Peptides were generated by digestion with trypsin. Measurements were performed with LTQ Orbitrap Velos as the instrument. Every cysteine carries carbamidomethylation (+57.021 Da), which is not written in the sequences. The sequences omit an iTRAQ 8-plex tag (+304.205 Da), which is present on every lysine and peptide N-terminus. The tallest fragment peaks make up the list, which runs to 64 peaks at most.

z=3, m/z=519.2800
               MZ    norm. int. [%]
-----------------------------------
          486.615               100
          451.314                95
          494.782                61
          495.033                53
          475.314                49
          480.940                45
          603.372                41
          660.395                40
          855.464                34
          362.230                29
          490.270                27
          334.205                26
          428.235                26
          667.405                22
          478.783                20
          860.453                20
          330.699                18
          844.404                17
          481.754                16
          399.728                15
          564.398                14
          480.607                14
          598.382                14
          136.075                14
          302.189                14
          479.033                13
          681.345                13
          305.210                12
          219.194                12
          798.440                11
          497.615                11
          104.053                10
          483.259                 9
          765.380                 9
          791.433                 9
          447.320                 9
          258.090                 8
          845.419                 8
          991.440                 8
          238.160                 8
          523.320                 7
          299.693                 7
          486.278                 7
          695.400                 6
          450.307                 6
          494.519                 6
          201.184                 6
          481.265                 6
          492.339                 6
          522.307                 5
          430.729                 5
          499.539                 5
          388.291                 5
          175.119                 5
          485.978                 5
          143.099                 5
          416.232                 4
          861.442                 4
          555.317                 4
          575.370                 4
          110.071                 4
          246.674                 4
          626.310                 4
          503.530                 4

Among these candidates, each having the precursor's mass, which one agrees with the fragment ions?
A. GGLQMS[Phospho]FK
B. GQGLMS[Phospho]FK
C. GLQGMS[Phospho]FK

C.

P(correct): 0.90
Peak identities: imm. M (104.05), y2 2+ (299.69), cleaved tag (305.21), y3-H3PO4 2+ (334.21), b1 (362.23), y4-H3PO4 2+ (399.73), y5-H3PO4 2+ (428.24), a2 (447.32), y1 (451.31), b2 (475.31), prec-H3PO4 3+ (486.62), y2 (598.38), b3 (603.37), b4 (660.40), y3-H3PO4 (667.41), y3 (765.38), b5 (791.43), y4-H3PO4 (798.44), y5-H3PO4 (855.46), b6-H3PO4 (860.45)